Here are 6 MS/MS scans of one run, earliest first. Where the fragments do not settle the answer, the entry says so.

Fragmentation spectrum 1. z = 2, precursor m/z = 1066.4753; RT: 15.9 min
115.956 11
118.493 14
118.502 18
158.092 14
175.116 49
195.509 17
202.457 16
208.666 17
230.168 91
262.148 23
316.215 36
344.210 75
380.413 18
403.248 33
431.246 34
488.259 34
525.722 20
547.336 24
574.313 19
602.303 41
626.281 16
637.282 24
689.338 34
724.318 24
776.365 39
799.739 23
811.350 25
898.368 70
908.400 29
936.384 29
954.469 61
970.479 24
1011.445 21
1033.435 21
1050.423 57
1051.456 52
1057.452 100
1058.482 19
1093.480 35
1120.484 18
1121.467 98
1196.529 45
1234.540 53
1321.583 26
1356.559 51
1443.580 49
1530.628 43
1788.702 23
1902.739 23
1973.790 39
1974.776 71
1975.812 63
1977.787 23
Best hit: (tmt)-NSGNSSC(cam)GGAISSSSSNSSR (very strong)
Modified residues: a TMT 6/10/11-plex tag on the N-terminus and carbamidomethylation on C7 | Elemental formula: C76[13C]4H135N28[15N]O37S | Monoisotopic mass: 2130.9399 Da | Explained intensity: 67% | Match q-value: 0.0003
Ion assignments:
precursor-18(2+): 1057.452
b10: 1121.467
intact tag: 230.168
b1: 344.210
y9: 898.368
b9: 1050.423
b11: 1234.540
y14: 1356.559
y15: 1443.580
y1: 175.116
y13: 1196.529
y16: 1530.628
b4: 602.303
b6: 776.365
a1: 316.215
a10: 1093.480
b2: 431.246
b3: 488.259
b5: 689.338
a2: 403.248
a7: 908.400
b7: 936.384
b12: 1321.583
y8: 811.350
y7: 724.318
y6: 637.282
y19: 1788.702
y2: 262.148
y10: 1011.445
y1-17: 158.092

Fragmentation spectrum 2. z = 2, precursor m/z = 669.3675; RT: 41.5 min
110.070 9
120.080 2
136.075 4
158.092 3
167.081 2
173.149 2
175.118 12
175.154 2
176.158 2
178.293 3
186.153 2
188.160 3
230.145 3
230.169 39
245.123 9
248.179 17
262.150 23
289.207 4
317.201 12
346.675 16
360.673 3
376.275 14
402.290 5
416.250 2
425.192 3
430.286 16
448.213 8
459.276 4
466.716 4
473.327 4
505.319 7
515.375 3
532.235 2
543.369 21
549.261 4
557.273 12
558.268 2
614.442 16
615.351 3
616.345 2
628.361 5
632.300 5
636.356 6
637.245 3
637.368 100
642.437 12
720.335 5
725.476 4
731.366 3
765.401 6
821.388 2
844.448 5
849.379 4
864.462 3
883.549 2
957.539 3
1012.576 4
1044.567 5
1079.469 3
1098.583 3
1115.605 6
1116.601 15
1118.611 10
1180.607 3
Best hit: (tmt)-SLLVM(ox)TGESR (very strong)
Modified residues: a TMT 6/10/11-plex tag on the N-terminus and oxidation on M5 | Elemental formula: C53[13C]4H101N14[15N]O19S | Monoisotopic mass: 1336.7223 Da | Explained intensity: 59% | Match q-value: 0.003
Ion assignments:
precursor-64(2+): 637.368
intact tag: 230.169
y2: 262.150
b3: 543.369
b2: 430.286
a4: 614.442
b4: 642.437
y1: 175.118
b1: 317.201
y2-17: 245.123
y4: 448.213
a2: 402.290
y8-64: 844.448
y6-64: 632.300
b5-64: 725.476
y5: 549.261
a1: 289.207
y1-17: 158.092
y7-64: 731.366
a3: 515.375
y9-64: 957.539
y5-17: 532.235

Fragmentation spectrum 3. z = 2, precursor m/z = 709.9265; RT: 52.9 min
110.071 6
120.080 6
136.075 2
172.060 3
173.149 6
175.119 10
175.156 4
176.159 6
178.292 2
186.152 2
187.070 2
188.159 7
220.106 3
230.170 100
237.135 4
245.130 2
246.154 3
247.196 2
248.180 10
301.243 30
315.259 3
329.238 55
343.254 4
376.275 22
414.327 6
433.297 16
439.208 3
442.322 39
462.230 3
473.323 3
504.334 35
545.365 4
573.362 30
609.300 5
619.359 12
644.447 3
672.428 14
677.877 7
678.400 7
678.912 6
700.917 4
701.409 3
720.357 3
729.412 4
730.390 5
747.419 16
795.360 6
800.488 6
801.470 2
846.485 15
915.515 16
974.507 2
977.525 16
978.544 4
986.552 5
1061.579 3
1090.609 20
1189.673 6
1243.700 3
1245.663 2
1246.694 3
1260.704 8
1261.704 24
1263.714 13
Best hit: (tmt)-VIMVQDAGK(tmt) (very strong)
Modified residues: a TMT 6/10/11-plex tag on the N-terminus and a TMT 6/10/11-plex tag on K9 | Elemental formula: C57[13C]8H113N13[15N]2O17S | Monoisotopic mass: 1417.8369 Da | Explained intensity: 71% | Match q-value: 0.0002
Ion assignments:
intact tag: 230.170
b1: 329.238
b2: 442.322
y3: 504.334
a1: 301.243
b3: 573.362
y1: 376.275
y8: 1090.609
b6: 915.515
y5: 747.419
y2: 433.297
y7: 977.525
y6: 846.485
b4: 672.428
y4: 619.359
b5: 800.488
a2: 414.327
b7: 986.552
y5-17: 730.390
y5-18: 729.412
precursor-18(2+): 700.917
a3: 545.365
precursor-17(2+): 701.409
DA internal: 187.070
IM internal: 245.130

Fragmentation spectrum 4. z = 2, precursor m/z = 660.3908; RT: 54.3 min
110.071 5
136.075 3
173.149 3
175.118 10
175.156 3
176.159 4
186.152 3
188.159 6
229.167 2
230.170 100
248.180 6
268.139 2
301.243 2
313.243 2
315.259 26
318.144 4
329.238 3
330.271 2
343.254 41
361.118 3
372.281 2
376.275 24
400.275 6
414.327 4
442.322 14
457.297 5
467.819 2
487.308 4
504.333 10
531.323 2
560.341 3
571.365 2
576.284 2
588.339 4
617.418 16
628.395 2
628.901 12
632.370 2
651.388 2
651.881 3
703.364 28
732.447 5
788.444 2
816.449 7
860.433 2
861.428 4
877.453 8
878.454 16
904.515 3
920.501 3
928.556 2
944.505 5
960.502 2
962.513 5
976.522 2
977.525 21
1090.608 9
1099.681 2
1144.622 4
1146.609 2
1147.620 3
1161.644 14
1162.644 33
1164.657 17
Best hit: (tmt)-LNMLNEK(tmt) (moderate)
Ion assignments:
intact tag: 230.170
b1: 343.254
a1: 315.259
y1: 376.275
y6: 977.525
b6: 944.505
b2: 457.297
y4: 732.447
b3: 588.339
y2-18: 487.308
precursor-17(2+): 651.881
a3: 560.341
y6-17: 960.502
precursor-18(2+): 651.388

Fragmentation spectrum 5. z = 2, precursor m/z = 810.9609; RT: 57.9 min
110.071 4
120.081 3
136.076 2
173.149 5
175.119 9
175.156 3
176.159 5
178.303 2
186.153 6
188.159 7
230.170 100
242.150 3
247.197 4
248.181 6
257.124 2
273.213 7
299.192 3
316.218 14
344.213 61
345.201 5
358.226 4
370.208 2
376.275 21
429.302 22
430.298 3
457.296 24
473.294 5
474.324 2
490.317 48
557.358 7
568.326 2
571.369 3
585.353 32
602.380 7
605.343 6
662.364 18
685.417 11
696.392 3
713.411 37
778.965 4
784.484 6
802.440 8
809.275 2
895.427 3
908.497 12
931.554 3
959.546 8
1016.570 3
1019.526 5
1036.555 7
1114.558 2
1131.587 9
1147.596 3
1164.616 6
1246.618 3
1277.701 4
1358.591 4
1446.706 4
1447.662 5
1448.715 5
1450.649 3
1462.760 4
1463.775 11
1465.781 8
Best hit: (tmt)-NIQQVFGDNK(tmt) (very strong)
Modified residues: a TMT 6/10/11-plex tag on the N-terminus and a TMT 6/10/11-plex tag on K10 | Elemental formula: C66[13C]8H119N17[15N]2O21 | Monoisotopic mass: 1619.9037 Da | Explained intensity: 77% | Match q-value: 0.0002
Ion assignments:
intact tag: 230.170
b1: 344.213
y2: 490.317
b4: 713.411
b3: 585.353
b2: 457.296
a2: 429.302
y1: 376.275
y4: 662.364
a1: 316.218
y6: 908.497
a4: 685.417
b8: 1131.587
b6: 959.546
precursor-17(2+): 802.440
y7: 1036.555
a3: 557.358
y8: 1164.616
y3: 605.343
y2-17: 473.294
y7-17: 1019.526
y9: 1277.701
a6: 931.554
y8-17: 1147.596
imm. F: 120.081
IQ internal: 242.150
b4-17: 696.392
b7: 1016.570
b3-17: 568.326
QQ internal: 257.124
IQQ internal: 370.208
b8-17: 1114.558

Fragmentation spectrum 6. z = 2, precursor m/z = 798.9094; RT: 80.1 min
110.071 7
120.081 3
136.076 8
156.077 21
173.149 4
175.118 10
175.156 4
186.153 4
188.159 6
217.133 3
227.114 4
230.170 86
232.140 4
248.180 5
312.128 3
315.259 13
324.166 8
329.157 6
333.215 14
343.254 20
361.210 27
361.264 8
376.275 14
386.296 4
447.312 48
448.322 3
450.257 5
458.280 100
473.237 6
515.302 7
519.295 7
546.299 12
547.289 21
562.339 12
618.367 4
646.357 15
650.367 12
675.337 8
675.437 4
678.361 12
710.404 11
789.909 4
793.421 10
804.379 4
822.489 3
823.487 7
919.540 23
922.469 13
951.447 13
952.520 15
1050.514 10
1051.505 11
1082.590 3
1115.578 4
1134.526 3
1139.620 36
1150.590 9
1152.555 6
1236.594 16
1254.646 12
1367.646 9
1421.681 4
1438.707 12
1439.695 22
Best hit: (tmt)-MWVFEETVNGR (very strong)
Modified residues: a TMT 6/10/11-plex tag on the N-terminus | Elemental formula: C69[13C]4H110N17[15N]O20S | Monoisotopic mass: 1595.7969 Da | Explained intensity: 37% | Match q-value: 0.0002
Ion assignments:
intact tag: 230.170
b1: 361.210
b2: 547.289
y10: 1236.594
b3: 646.357
a1: 333.215
b5: 922.469
y8: 951.447
y5: 546.299
b6: 1051.505
b4: 793.421
y9: 1050.514
y1: 175.118
y6: 675.337
a2: 519.295
b7: 1152.555
y3-17: 329.157
precursor-18(2+): 789.909
y7: 804.379
y2: 232.140
a3: 618.367
imm. F: 120.081

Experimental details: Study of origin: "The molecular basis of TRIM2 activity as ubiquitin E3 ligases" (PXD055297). The study's record names Homo sapiens and Mus musculus. The sample: method: TMT isobaric labelling, high pH reversed-phase fractionation, nanoLC-MS/MS DDA; fraction: fraction 3. Protease: trypsin. Fragmentation type: HCD.